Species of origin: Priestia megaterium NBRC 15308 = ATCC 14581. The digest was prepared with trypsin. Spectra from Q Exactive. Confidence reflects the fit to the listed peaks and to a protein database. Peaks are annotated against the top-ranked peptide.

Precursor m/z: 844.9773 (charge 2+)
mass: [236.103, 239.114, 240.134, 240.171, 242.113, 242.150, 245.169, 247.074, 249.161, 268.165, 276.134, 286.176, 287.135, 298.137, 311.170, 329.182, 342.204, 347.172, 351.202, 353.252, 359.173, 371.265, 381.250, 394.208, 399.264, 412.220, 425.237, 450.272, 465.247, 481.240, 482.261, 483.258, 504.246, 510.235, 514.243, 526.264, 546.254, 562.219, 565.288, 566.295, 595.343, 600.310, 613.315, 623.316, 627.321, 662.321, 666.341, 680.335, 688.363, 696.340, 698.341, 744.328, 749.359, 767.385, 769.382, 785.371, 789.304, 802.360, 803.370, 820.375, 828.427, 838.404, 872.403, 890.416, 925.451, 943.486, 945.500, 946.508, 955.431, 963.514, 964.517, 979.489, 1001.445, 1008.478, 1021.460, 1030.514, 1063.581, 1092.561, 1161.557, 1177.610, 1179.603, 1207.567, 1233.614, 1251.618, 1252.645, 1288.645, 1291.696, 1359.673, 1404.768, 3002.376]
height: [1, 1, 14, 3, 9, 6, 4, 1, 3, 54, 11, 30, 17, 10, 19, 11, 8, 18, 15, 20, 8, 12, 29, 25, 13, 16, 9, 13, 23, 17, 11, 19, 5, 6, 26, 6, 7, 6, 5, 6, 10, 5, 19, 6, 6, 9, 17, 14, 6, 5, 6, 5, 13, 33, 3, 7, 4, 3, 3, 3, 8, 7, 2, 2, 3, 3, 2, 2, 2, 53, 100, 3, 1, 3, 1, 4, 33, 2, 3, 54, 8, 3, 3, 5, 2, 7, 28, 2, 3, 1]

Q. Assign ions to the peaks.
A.
351.202 → y3+
450.272 → y4+
666.341 → y6+
767.385 → y7+
963.514 → y9+
482.261 → y9++
1177.610 → y11+
286.176 → b3+
399.264 → b4+
945.500 → y9-H2O+
268.165 → b3-H2O+
381.250 → b4-H2O+
371.265 → a4+
342.204 → int LID
425.237 → int IDVP
613.315 → int PVTTDV

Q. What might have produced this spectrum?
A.
1. LATLIDVPVTTDVFGK | 99%

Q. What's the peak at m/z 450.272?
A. The peak at m/z 450.272 is the ion y4+, which here means the last 4 residues (VFGK), charge 1+.

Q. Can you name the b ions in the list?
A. b3 and b4.

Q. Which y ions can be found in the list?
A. y3, y4, y6, y7, y9 and y11.